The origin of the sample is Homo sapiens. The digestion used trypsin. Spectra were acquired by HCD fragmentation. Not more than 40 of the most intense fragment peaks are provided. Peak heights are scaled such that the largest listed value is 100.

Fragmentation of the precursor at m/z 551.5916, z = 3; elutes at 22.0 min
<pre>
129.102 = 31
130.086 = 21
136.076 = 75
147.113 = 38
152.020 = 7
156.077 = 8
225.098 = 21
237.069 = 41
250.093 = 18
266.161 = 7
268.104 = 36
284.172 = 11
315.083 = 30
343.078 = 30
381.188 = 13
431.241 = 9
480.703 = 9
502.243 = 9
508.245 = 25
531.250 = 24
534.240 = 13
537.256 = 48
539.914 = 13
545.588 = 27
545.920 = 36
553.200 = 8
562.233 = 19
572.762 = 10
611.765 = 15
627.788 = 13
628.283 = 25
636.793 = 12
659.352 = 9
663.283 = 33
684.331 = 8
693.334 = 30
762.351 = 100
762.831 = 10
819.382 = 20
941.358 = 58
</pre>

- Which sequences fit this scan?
  (+43.01)-SHIQTSHC(+57.02)EVFHK, probability 0.99

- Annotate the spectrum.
  y(1)	147.113
y(2)	284.172
y(3)	431.241
y(5)	659.352
y(6)	819.382
y(9)++	572.762
y(10)++	636.793
y(11)++	693.334
y(12)+++	508.245
b(2)	268.104
b(3)	381.188
b(9)++	562.233
b(10)++	611.765
y(1)-H2O	129.102
y(1)-NH3	130.086
y(2)-H2O	266.161
y(10)-H2O++	627.788
y(10)-NH3++	628.283
y(11)-H2O++	684.331
b(2)-H2O	250.093
prec-H2O+++	545.588
prec-NH3+++	545.920